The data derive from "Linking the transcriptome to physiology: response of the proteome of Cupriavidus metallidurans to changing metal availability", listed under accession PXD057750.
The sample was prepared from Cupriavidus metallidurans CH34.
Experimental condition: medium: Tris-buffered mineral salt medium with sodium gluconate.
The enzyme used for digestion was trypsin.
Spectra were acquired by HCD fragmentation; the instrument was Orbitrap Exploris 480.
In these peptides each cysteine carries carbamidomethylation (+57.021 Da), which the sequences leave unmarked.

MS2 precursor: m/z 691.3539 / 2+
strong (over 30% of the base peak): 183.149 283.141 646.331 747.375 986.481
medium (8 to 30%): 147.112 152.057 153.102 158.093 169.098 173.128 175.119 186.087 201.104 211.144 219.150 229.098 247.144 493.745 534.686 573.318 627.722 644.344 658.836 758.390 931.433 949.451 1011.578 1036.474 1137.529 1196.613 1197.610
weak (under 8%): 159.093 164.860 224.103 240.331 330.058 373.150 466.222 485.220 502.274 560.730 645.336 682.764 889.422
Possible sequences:
1. NAPLPMNAAAQGAR: 0.99
Share of listed intensity explained: 41% | Bonds covered: 8 of 13 | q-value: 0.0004 | Order not fixed by the main ion series: N1-A2, A10-A13
Fragment assignments: [(986.481, "y_10"), (283.141, "b_3"), (758.390, "y_8"), (493.745, "y_10++"), (158.093, "a_2"), (175.119, "y_1"), (1197.610, "y_12 isotope"), (1196.613, "y_12"), (186.087, "b_2"), (644.344, "y_7"), (889.422, "y_9"), (502.274, "y_5"), (485.220, "int(PMNAA)")]